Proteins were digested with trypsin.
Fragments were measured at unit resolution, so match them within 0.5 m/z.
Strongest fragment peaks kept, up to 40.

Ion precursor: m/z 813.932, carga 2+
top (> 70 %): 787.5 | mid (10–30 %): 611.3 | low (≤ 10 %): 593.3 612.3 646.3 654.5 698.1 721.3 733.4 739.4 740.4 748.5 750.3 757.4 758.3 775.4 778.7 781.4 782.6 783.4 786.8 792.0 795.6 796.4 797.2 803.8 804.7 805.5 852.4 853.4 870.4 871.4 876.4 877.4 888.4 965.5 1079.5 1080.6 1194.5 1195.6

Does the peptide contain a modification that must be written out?
Negative.

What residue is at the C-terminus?
Lysine, written K.

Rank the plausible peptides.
{"MTSIDNLLKPGYFK": "99%"}

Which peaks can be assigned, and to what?
593.3 is y5-H2O, 611.3 is y5, 612.3 is y5 13C, 721.3 is y6-H2O, 739.4 is y6, 740.4 is y6 13C, 748.5 is y13 2+, 758.3 is b7-NH3, 775.4 is b7, 852.4 is y7, 853.4 is y7 13C, 870.4 is b8-H2O, 871.4 is b8-NH3, 888.4 is b8, 1079.5 is y9, 1080.6 is y9 13C, 1194.5 is y10, 1195.6 is y10 13C

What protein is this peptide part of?
MACPF domain-containing protein (A0A8W8IIL4), residues 580 to 593 (other genes whose proteins hold it: 1).

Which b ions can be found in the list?
b7 and b8.